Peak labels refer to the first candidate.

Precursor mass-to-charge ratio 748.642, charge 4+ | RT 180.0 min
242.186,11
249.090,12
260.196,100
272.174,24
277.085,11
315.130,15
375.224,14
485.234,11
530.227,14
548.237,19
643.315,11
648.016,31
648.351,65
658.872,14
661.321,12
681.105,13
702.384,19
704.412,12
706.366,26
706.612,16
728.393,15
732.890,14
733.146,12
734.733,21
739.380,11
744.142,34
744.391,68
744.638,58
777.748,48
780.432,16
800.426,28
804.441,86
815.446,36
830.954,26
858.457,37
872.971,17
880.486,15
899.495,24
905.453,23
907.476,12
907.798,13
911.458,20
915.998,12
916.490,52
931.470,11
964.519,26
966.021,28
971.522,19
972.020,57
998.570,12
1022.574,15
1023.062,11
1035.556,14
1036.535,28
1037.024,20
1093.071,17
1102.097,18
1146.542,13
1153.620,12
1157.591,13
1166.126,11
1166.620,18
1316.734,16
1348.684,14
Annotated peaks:
mz,ion
260.196,y2 +LK
375.224,y3 +D
800.426,y7
899.495,y8 +V
998.570,y9 +V
804.441,y16^2+
872.971,y17^2+ +H
916.490,y18^2+ +S
966.021,y19^2+ +V
734.733,y22^3+ +SAL
1166.126,y23^2+ +E
777.748,y23^3+
815.446,y24^3+ +I
858.457,y25^3+ +E
907.476,y26^3+ +M[Oxidation]
548.237,b5
661.321,b6 +I
911.458,b27^3+
242.186,y2-H2O
530.227,b5-H2O
643.315,b6-H2O
744.142,p-H2O^4+
744.391,p-NH3^4+
249.090,internal-TM[Oxidation]
277.085,internal-M[Oxidation]E
744.638,p-NH3^4+ isotope
1166.620,y23^2+ isotope
Candidate: LGTM[Oxidation]EIESALVSHPAVAEAAVVGRPDDLK (prob. 0.99)
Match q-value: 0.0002; Order not shown by the fragments: L1-T3, S8-L10, P14-A20, G23-D26, L28-K29

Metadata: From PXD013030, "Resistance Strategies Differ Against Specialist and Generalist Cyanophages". Sample conditions: organism: Synechococcus; treatment: uninfected. Digestion protease: trypsin. The mass spectrometer used was Q Exactive, with HCD as the fragmentation method.